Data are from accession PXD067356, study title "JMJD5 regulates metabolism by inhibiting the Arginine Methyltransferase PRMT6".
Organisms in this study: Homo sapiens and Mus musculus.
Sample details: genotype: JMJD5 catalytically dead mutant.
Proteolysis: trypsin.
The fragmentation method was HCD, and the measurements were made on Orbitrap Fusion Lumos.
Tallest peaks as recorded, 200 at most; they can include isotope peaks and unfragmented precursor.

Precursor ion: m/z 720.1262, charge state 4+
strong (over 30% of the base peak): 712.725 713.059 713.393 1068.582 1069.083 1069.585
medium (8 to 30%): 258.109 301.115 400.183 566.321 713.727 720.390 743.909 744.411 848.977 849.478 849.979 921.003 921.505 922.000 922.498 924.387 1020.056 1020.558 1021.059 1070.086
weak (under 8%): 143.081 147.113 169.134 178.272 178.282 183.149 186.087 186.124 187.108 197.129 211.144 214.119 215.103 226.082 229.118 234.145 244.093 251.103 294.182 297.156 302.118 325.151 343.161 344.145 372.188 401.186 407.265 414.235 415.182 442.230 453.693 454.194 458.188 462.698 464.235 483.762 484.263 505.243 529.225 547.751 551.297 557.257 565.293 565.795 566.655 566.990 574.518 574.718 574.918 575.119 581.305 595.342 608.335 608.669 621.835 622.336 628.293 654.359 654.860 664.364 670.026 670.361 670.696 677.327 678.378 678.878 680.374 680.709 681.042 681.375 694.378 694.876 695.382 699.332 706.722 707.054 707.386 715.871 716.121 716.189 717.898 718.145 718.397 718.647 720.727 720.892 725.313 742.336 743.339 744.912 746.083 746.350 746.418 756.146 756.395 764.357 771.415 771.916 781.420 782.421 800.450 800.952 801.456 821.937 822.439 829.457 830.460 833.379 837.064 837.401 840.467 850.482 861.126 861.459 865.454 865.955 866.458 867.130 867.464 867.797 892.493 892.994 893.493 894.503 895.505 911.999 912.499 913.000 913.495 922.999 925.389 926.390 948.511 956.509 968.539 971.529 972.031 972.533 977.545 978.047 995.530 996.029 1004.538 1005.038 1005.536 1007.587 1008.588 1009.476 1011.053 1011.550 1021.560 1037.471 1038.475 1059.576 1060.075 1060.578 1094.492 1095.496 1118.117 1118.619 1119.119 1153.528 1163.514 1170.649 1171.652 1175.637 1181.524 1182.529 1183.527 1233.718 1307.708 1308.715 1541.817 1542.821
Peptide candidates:
1. (+43.01)-AADVENVPPVISTPHHYLISIYRDK | 0.90
Modifications: carbamylation on the N-terminus; Error: -2.2 ppm; Bonds covered: 18 of 24; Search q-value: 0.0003; Residues the ladder does not order: A1-A2, V10-I11, P14-H15, S20-I21, Y22-D24
Ions assigned:
- 147.113: y1
- 169.134: VP-CO internal
- 186.087: b2
- 186.124: NV-CO internal
- 187.108: DV-CO internal
- 197.129: VP internal
- 214.119: NV internal
- 215.103: DV internal
- 226.082: EN-H2O internal
- 229.118: VE internal
- 244.093: EN internal
- 294.182: VPP internal
- 301.115: b3
- 302.118: b3 iso1
- 325.151: VEN-H2O internal
- 343.161: VEN internal
- 344.145: DVE internal
- 372.188: a4
- 400.183: b4
- 401.186: b4 iso1
- 407.265: PPVI internal
- 415.182: ADVE internal
- 442.230: VENV internal
- 458.188: DVEN internal
- 529.225: b5
- 581.305: y4
- 595.342: PPVIST internal
- 654.359: y10 2+
- 654.860: y10 2+ iso1
- 680.374: y17 3+
- 680.709: y17 3+ iso1
- 681.042: y17 3+ iso2
- 681.375: y17 3+ iso3
- 712.725: y18 3+
- 713.059: y18 3+ iso1
- 713.393: y18 3+ iso2
- 713.727: y18 3+ iso3
- 715.871: p-NH3 4+
- 716.121: p-NH3 4+ iso1
- 725.313: b7-NH3
- 742.336: b7
- 743.339: b7 iso1
- 771.415: y12 2+
- 771.916: y12 2+ iso1
- 781.420: y6
- 782.421: y6 iso1
- 821.937: y13 2+
- 822.439: y13 2+ iso1
- 865.454: y14 2+
- 865.955: y14 2+ iso1
- 866.458: y14 2+ iso2
- 894.503: y7
- 895.505: y7 iso1
- 971.529: y16 2+
- 972.031: y16 2+ iso1
- 972.533: y16 2+ iso2
- 1007.587: y8
- 1008.588: y8 iso1
- 1011.053: y17-H2O 2+
- 1011.550: y17-H2O 2+ iso1
- 1020.056: y17 2+
- 1020.558: y17 2+ iso1
- 1021.059: y17 2+ iso2
- 1021.560: y17 2+ iso3
- 1059.576: y18-H2O 2+
- 1060.075: y18-H2O 2+ iso1
- 1060.578: y18-H2O 2+ iso2
- 1068.582: y18 2+
- 1069.083: y18 2+ iso1
- 1069.585: y18 2+ iso2
- 1070.086: y18 2+ iso3
- 1118.117: y19 2+
- 1118.619: y19 2+ iso1
- 1119.119: y19 2+ iso2
- 1170.649: y9
- 1171.652: y9 iso1
- 1307.708: y10
- 1308.715: y10 iso1
- 1541.817: y12
- 1542.821: y12 iso1